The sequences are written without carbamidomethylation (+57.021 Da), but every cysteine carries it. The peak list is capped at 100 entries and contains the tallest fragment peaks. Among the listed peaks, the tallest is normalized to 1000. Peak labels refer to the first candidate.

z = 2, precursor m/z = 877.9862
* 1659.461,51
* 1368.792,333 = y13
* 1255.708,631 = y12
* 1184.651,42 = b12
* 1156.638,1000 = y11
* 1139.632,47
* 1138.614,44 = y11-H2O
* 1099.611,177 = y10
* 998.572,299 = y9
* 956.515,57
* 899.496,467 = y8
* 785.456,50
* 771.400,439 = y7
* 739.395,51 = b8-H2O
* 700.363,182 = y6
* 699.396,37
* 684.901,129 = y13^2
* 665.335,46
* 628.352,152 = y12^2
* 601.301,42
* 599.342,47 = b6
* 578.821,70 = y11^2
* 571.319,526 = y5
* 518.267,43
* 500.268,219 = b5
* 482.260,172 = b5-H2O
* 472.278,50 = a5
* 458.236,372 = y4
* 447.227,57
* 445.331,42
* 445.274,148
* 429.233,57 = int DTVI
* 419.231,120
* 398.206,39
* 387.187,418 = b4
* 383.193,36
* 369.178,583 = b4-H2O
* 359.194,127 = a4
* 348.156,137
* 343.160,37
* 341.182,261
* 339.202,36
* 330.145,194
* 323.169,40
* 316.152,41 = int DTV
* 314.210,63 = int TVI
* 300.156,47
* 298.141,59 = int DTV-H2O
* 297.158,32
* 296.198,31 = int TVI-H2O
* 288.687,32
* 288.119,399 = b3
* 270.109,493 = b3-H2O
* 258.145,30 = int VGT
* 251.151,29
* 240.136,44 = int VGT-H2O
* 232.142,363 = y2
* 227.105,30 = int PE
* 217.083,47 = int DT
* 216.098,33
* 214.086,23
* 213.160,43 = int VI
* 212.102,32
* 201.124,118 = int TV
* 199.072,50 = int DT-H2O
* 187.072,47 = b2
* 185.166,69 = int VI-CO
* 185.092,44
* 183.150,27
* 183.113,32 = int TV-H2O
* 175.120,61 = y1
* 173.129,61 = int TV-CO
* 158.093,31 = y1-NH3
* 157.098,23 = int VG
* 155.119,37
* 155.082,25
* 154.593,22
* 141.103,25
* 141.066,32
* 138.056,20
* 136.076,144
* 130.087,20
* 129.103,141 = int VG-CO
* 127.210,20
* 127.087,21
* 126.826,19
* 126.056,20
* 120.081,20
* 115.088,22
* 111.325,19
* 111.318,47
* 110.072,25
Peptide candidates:
#1 ADTVIVGTVKAELPEGR - firm
Formula: C76H131N21O26 | Share of listed intensity explained: 79% | Bonds covered: 14 of 16 | Protein: Tumor necrosis factor receptor superfamily member 8 (TNFRSF8, P28908) | Residues: 522-538 | Species: Homo sapiens

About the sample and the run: The biological source of the sample is Homo sapiens. Digestion: trypsin. Fragmentation was done with HCD.